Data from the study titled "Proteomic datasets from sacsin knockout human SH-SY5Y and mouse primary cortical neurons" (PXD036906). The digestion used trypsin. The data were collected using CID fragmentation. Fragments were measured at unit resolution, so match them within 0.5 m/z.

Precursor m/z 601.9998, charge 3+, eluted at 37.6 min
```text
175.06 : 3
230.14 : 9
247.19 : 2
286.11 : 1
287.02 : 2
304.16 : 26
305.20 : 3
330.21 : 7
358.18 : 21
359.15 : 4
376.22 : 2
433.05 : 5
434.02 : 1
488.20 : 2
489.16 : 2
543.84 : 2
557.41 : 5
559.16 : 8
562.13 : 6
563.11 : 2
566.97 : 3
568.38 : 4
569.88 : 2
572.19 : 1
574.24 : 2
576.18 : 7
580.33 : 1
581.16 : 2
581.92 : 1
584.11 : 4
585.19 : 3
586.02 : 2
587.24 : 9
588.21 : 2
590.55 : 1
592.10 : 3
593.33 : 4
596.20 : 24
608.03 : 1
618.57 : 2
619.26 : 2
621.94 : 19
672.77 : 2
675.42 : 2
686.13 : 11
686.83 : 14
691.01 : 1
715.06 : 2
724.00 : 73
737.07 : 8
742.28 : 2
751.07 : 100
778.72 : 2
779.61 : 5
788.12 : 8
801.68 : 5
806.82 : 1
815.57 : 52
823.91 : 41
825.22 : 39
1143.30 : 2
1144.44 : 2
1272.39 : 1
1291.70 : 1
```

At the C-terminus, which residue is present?
The residue is arginine (R).

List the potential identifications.
* (+229.16)-QPLTSK(+229.16)EEEER (confidence 0.99)

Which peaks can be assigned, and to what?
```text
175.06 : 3 y1
230.14 : 9 none
247.19 : 2 none
286.11 : 1 none
287.02 : 2 none
304.16 : 26 y2
305.20 : 3 none
330.21 : 7 a1
358.18 : 21 b1
359.15 : 4 b1 isotope
376.22 : 2 none
433.05 : 5 y3
434.02 : 1 y3 isotope
488.20 : 2 none
489.16 : 2 none
543.84 : 2 none
557.41 : 5 b6++
559.16 : 8 y7-H2O++
562.13 : 6 y4
563.11 : 2 y4 isotope
566.97 : 3 none
568.38 : 4 none
569.88 : 2 none
572.19 : 1 none
574.24 : 2 none
576.18 : 7 none
580.33 : 1 none
581.16 : 2 none
581.92 : 1 none
584.11 : 4 none
585.19 : 3 none
586.02 : 2 none
587.24 : 9 none
588.21 : 2 none
590.55 : 1 none
592.10 : 3 none
593.33 : 4 none
596.20 : 24 precursor-H2O+++
608.03 : 1 none
618.57 : 2 none
619.26 : 2 none
621.94 : 19 b7++
672.77 : 2 none
675.42 : 2 none
686.13 : 11 none
686.83 : 14 b8++
691.01 : 1 none
715.06 : 2 none
724.00 : 73 y10++
737.07 : 8 none
742.28 : 2 none
751.07 : 100 b9++
778.72 : 2 none
779.61 : 5 none
788.12 : 8 none
801.68 : 5 none
806.82 : 1 none
815.57 : 52 b10++
823.91 : 41 none
825.22 : 39 none
1143.30 : 2 none
1144.44 : 2 none
1272.39 : 1 none
1291.70 : 1 none
```

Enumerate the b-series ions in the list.
b1, b6, b7, b8, b9 and b10.